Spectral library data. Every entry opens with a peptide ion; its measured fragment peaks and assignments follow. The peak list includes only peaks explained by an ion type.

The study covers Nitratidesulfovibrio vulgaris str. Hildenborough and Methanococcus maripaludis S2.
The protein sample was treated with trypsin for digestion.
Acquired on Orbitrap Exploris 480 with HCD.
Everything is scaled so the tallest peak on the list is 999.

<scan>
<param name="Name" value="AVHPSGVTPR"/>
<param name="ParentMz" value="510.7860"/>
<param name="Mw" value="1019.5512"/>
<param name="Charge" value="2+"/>
<x>110.072 143.118 158.093 175.120 235.118 237.135 255.146 258.146 290.162 308.173 357.202 416.727 425.732 492.255 529.313 616.343 695.387 696.373 713.397 850.458</x>
<relInt>379 31 18 83 52 17 21 20 134 314 79 159 242 34 37 97 25 20 999 47</relInt>
<annotation>"imm. H" "a2" "y1-NH3" "y1" "HP internal" "VH internal" "y2-NH3" "GVT internal" "b3-H2O" "b3" "y7++" "y8-H2O++" "y8++" "b5" "y5" "y6" "y7-H2O" "y7-NH3" "y7" "y8"</annotation>
</scan>
P(correct): 0.99

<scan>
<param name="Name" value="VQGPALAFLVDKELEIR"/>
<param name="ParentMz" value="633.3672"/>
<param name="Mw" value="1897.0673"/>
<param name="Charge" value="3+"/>
<x>120.081 155.082 211.109 226.120 228.135 285.157 288.205 530.331 631.365 659.374 666.883 723.424 758.946 787.473 807.472 835.982 891.500 902.498 1001.568 1114.654 1261.721 1332.757</x>
<relInt>155 127 270 223 439 100 223 85 126 128 281 181 93 219 268 999 226 335 378 332 369 304</relInt>
<annotation>"imm. F" "GP internal" "b2-NH3" "GPA internal" "b2" "b3" "y2" "y4" "y10++" "y5" "y11++" "y12++" "y13++" "y6" "y14++" "y15++" "y16-NH3++" "y7" "y8" "y9" "y10" "y11"</annotation>
</scan>
P(correct): 0.99